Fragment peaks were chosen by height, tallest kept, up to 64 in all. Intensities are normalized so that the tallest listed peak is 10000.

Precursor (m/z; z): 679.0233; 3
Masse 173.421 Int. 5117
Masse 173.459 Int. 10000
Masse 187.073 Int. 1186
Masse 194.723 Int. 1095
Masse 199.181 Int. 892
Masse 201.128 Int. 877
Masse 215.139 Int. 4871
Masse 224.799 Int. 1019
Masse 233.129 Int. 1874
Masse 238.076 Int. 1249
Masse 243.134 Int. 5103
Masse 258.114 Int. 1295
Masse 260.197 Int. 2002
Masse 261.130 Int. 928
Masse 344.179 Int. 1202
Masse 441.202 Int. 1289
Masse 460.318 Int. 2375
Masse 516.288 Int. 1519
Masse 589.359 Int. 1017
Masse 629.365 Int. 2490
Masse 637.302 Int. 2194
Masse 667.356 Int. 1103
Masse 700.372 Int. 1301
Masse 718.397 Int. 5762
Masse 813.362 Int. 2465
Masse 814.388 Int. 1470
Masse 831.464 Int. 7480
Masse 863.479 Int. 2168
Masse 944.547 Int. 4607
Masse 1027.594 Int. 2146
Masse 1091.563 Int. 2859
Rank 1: LETGEATEIM[+15.9949]ILEESILK (0.90)
Monoisotopic mass: 2034.0442 Da
Precursor error: +1.9 ppm
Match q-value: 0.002
Annotation: y6 (718.397), b2 (243.134), a2 (215.139), y8 (944.547), b8-H2O (813.362), y4 (460.318), y2 (260.197), b3 (344.179), y11++ (667.356), y5 (589.359)

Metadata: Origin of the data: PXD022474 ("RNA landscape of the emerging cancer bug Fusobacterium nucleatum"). Source species: Fusobacterium nucleatum subsp. nucleatum ATCC 23726. Experimental condition: strain: ATCC 23726. Protease used: trypsin. Instrument: Orbitrap Fusion, HCD.